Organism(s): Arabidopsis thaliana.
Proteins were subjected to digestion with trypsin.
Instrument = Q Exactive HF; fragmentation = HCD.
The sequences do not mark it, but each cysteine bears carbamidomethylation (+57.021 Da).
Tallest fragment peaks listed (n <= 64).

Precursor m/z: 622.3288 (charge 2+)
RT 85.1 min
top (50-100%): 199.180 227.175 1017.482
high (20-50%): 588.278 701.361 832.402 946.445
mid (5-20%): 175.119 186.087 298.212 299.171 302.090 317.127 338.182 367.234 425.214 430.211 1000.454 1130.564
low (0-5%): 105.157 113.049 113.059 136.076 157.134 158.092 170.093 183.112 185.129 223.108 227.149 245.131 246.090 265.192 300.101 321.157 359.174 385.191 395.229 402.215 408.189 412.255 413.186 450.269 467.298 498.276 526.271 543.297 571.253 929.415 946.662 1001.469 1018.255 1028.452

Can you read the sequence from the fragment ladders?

The precursor has m/z 622.3288 and charge 2+, which gives a neutral mass of 1242.643 Da.

y ladder as read from the C-terminus, with water plus a proton (19.018) as the base:
y1 175.119: +156.101 = R
y2 338.182: +163.063 = Y
y3 425.214: +87.032 = S
y4 588.278: +163.064 = Y
y5 701.361: +113.083 = L/I
y6 832.402: +131.041 = M
y7 946.445: +114.043 = N
y8 1017.482: +71.037 = A
y9 1130.564: +113.082 = L/I
Gap from the last y ion to MH+: 113.09 = L/I

b series, read from the N-terminus, starting from a proton (1.007):
b2 227.175: +226.168 = a mass that would fit L/I + L/I
b3 298.212: +71.037 = A
b4 412.255: +114.043 = N
b5 543.297: +131.042 = M

LLANMLYSYR, calculated mass 1242.643 Da, is the peptide that was matched. Note that the steps do not separate L from I.

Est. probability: 0.99
Fragment ions:
1017.482: y8
199.180: a2
227.175: b2
588.278: y4
701.361: y5
946.445: y7
832.402: y6
425.214: y3
1130.564: y9
186.087: int. AN
317.127: int. ANM
298.212: b3
1000.454: y8-NH3
175.119: y1
430.211: int. LANM
299.171: int. LAN
338.182: y2
412.255: b4
543.297: b5
526.271: b5-NH3
395.229: b4-NH3
157.134: int. LA-CO
359.174: int. NML
246.090: int. NM
185.129: int. LA
571.253: y4-NH3
929.415: y7-NH3
158.092: y1-NH3
321.157: y2-NH3
408.189: y3-NH3
245.131: int. ML
136.076: imm(Y)